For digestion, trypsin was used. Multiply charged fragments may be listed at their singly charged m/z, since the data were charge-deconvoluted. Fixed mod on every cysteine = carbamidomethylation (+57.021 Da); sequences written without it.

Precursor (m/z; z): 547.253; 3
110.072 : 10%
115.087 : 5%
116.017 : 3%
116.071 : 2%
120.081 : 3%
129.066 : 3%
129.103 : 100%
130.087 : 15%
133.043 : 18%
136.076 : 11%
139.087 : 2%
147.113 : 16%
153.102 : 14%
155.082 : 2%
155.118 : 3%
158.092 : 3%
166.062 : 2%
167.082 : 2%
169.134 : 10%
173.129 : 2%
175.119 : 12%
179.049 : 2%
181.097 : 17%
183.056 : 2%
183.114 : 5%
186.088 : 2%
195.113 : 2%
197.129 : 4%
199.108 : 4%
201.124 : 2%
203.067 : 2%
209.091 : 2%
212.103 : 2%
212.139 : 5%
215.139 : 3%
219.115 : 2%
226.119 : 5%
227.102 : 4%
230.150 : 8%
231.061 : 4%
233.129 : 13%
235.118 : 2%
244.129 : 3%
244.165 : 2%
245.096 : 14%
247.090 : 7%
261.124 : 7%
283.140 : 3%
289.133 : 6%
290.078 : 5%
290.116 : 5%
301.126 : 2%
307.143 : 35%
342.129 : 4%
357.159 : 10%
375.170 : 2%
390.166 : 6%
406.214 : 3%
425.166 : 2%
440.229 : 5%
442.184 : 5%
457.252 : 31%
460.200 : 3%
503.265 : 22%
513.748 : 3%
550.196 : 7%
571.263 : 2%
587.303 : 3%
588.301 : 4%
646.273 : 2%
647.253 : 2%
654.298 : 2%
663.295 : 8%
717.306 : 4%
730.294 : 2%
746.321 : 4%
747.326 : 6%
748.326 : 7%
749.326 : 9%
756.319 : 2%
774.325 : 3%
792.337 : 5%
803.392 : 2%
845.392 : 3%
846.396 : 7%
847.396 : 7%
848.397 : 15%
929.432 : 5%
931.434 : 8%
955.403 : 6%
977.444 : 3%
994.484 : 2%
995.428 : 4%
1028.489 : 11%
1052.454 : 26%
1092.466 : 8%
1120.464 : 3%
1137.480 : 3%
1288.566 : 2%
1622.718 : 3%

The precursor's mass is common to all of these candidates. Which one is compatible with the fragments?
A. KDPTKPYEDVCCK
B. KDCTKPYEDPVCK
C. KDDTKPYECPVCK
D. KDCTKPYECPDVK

Answer C: KDDTKPYECPVCK. Matched b and y ion counts: 6 for A, 8 for B, 15 for C and 4 for D.

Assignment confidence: confident
Fragment ions: 129.103 = y(1)-H2O, 130.087 = y(1)-NH3, 133.043 = imm C(cam), 136.076 = imm Y, 147.113 = y(1), 226.119 = b(2)-H2O, 227.102 = b(2)-NH3, 244.129 = b(2), 289.133 = y(2)-H2O, 290.116 = y(2)-NH3, 307.143 = y(2), 342.129 = b(3)-NH3, 357.159 = CPV internal, 390.166 = PYE internal, 406.214 = y(3), 460.200 = b(4), 503.265 = y(4), 550.196 = PYEC internal, 571.263 = b(5)-NH3, 588.301 = b(5), 646.273 = y(5)-NH3, 647.253 = PYECP internal, 663.295 = y(5), 746.321 = PYECPV internal, 747.326 = b(12)++, 756.319 = y(12)++, 774.325 = y(6)-H2O, 792.337 = y(6), 955.403 = y(7), 977.444 = b(8), 1052.454 = y(8), 1120.464 = b(9)-NH3, 1137.480 = b(9)